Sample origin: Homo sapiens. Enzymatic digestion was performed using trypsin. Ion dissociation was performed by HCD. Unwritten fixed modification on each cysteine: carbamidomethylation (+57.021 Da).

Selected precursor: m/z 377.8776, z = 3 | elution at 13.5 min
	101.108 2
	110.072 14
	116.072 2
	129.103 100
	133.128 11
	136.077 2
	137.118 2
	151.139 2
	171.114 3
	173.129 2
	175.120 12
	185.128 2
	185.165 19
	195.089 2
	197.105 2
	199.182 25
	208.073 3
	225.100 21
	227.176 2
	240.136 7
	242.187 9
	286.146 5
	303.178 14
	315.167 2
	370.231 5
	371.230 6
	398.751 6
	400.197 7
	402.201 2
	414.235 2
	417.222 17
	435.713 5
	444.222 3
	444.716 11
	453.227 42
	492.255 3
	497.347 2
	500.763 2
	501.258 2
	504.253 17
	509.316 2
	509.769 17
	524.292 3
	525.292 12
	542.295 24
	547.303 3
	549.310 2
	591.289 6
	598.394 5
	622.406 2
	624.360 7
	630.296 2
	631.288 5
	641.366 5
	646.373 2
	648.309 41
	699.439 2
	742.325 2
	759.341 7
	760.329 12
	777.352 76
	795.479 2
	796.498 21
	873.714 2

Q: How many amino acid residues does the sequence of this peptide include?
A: Number of residues: 10.

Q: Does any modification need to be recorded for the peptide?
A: No.

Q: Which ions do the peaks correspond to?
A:
m/z 101.108: imm K
m/z 175.120: y1
m/z 199.182: a2
m/z 227.176: b2
m/z 242.187: int. LK
m/z 303.178: y2
m/z 315.167: int. KEG
m/z 371.230: int. LKE
m/z 400.197: y3-NH3
m/z 402.201: int. KEGS
m/z 417.222: y3
m/z 444.222: y8-H2O 2+
m/z 444.716: y8-NH3 2+
m/z 453.227: y8 2+
m/z 500.763: y9-H2O 2+
m/z 501.258: y9-NH3 2+
m/z 504.253: y4
m/z 509.769: y9 2+
m/z 591.289: y5
m/z 630.296: y6-H2O
m/z 631.288: y6-NH3
m/z 648.309: y6
m/z 759.341: y7-H2O
m/z 760.329: y7-NH3
m/z 777.352: y7

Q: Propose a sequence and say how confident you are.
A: LLKEGSSNQR, probability 99%

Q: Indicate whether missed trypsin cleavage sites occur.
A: Count: 1. Location: after K3.